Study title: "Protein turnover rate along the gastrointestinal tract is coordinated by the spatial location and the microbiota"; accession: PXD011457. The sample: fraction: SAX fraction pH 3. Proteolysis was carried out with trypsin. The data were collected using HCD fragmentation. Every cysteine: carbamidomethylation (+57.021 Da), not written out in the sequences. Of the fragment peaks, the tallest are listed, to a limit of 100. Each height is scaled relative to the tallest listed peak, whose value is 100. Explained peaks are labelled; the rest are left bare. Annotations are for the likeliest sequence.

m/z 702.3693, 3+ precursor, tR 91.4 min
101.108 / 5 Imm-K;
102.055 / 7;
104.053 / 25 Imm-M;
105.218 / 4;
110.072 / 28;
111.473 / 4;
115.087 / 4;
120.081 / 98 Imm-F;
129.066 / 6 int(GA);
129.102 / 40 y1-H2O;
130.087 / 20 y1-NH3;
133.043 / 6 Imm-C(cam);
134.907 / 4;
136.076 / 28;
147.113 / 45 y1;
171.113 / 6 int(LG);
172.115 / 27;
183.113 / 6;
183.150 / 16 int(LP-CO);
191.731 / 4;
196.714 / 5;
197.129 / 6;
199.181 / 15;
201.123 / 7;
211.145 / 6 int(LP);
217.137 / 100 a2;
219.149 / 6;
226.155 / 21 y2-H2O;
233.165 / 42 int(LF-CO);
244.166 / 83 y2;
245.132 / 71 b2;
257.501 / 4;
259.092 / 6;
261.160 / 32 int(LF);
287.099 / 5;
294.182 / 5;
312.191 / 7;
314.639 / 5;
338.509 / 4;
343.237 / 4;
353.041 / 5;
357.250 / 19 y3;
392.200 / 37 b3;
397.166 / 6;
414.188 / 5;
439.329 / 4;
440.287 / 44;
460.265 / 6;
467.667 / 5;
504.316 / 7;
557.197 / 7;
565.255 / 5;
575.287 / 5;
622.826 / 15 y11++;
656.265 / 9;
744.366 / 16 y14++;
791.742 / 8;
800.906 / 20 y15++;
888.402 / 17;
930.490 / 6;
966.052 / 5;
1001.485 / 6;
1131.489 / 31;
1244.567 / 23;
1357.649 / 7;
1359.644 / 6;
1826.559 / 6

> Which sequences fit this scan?
MLFLLGADGGCITRQDLPK (prob. 99%)

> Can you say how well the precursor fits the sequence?
The error is +2.4 ppm relative to the theoretical m/z of 702.3676.